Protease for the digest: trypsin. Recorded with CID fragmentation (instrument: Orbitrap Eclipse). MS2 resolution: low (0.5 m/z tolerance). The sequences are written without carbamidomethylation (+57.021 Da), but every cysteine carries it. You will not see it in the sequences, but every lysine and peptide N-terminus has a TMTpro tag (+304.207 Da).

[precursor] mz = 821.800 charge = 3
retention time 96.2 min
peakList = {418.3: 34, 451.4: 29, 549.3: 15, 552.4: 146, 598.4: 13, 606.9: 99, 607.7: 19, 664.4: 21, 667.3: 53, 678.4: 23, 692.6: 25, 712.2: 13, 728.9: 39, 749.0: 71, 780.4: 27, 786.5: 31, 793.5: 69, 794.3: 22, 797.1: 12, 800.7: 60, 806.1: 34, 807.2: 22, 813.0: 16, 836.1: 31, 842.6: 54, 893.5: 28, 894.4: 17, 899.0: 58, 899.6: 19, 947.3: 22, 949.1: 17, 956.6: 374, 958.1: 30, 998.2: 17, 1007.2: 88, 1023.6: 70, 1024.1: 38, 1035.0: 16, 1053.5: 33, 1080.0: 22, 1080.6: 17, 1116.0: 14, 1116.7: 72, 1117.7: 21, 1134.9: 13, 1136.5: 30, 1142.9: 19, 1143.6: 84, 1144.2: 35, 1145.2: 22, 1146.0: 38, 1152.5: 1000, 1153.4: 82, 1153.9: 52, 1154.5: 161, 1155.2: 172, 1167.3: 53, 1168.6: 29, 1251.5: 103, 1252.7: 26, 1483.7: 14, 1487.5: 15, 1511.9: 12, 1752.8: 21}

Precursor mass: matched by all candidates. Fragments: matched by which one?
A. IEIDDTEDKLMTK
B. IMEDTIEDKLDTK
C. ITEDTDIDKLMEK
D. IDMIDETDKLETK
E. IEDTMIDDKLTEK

Answer: B, IMEDTIEDKLDTK. Matched b and y ions per candidate: 6 for A, 22 for B, 6 for C, 9 for D and 7 for E.

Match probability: 0.99
Peak labels: 418.3 b1, 451.4 y1, 549.3 b2, 552.4 y2, 606.9 y5++, 664.4 y6++, 667.3 y3, 678.4 b3, 728.9 y7++, 780.4 y4, 793.5 b4, 794.3 b4 isotope, 836.1 y9++, 842.6 b9++, 893.5 y10++, 899.0 b10++, 956.6 b11++, 958.1 y11++, 1007.2 b12++, 1023.6 y12++, 1136.5 b7, 1251.5 b8, 1252.7 b8 isotope